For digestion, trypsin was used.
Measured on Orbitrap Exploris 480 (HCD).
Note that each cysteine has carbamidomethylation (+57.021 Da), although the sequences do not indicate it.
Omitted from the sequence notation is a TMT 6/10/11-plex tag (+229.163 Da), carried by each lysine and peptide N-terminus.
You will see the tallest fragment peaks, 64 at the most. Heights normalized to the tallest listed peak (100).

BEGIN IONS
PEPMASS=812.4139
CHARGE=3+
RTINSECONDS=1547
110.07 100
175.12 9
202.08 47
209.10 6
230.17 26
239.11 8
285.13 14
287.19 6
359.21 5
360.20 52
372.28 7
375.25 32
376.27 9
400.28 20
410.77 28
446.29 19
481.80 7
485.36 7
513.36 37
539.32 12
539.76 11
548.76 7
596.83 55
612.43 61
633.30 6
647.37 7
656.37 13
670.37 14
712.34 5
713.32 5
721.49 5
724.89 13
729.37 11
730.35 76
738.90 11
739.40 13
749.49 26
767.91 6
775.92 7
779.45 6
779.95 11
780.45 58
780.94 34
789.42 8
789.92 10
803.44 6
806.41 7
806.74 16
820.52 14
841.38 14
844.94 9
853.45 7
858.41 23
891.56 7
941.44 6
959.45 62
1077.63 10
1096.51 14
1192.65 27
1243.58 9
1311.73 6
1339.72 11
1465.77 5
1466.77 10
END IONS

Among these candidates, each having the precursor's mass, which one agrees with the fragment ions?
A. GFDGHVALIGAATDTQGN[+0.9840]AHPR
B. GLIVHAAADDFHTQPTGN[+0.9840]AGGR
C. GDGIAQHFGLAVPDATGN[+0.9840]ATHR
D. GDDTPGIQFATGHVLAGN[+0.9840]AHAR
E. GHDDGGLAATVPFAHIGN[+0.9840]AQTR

The answer is B, GLIVHAAADDFHTQPTGN[+0.9840]AGGR. Count of matched b and y ions: 2 for A, 29 for B, 2 for C, 2 for D and 2 for E.

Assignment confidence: 98%
Annotated peaks:
mz,ion
110.07,imm(H)
175.12,y1
209.10,HA internal
230.17,whole tag
239.11,HT internal
285.13,FH internal
287.19,b1
360.20,y4
372.28,a2
375.25,b5^2
400.28,b2
410.77,b6^2
446.29,b7^2
481.80,b8^2
485.36,a3
513.36,b3
539.32,b9^2
539.76,y11-H2O^2
548.76,y11^2
596.83,b10^2
612.43,b4
633.30,y7
670.37,b11^2
712.34,y8-H2O
713.32,y8-NH3
721.49,a5
730.35,y8
738.90,b12^2
739.40,b12^2 iso1
749.49,b5
789.42,b13^2
789.92,b13^2 iso1
806.41,p-H2O^3
806.74,p-NH3^3
820.52,b6
841.38,y9-NH3
844.94,b14-NH3^2
853.45,b14^2
858.41,y9
891.56,b7
941.44,y10-H2O
959.45,y10
1077.63,b9
1096.51,y11
1192.65,b10
1243.58,y12
1311.73,a11
1339.72,b11